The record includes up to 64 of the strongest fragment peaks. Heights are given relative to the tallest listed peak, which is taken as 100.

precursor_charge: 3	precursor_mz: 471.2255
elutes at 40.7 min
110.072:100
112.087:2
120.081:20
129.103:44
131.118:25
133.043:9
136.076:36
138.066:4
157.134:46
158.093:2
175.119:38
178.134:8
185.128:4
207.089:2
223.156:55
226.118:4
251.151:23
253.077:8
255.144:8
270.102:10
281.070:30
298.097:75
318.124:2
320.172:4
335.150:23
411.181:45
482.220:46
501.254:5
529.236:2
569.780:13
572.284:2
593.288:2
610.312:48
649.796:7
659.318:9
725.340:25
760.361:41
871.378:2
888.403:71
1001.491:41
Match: IC(cam)HIYDKFC(cam)R
Confidence in the match: secure, 99%
Other possibilities: none in contention
PTMs: carbamidomethylation on C2 and carbamidomethylation on C9
Calculated mass: 1410.6537 Da
Neutral mass: 1410.655 Da
Order not shown by the fragments: none
What each peak is:
110.072:100 = imm(H)
112.087:2 = imm(R-NH3)
120.081:20 = imm(F)
129.103:44 = ?
131.118:25 = ?
133.043:9 = imm(C(cam))
136.076:36 = imm(Y)
138.066:4 = ?
157.134:46 = ?
158.093:2 = y1-NH3
175.119:38 = y1
178.134:8 = ?
185.128:4 = ?
207.089:2 = ?
223.156:55 = int. HI-CO
226.118:4 = ?
251.151:23 = int. HI
253.077:8 = ?
255.144:8 = ?
270.102:10 = int. C(cam)H-CO
281.070:30 = ?
298.097:75 = int. C(cam)H
318.124:2 = y2-NH3
320.172:4 = ?
335.150:23 = y2
411.181:45 = b3
482.220:46 = y3
501.254:5 = y7^2+
529.236:2 = ?
569.780:13 = y8^2+
572.284:2 = ?
593.288:2 = y4-NH3
610.312:48 = y4
649.796:7 = y9^2+
659.318:9 = ?
725.340:25 = y5
760.361:41 = ?
871.378:2 = y6-NH3
888.403:71 = y6
1001.491:41 = y7

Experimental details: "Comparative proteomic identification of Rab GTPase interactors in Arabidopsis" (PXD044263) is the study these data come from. Sample source (organism): Arabidopsis thaliana. Sample conditions: strain: Col-0; material: roots; treatment: naphthyl acetic acid; dose: 5 µM; time: 3 days after treatment (17 days growth); medium: 0.3x Murashige and Skoog, 1% sucrose, liquid; extract: anti-GFP co-immunoprecipitation of crosslinked microsomes. The protein sample was treated with trypsin for digestion. Instrument used: Q Exactive.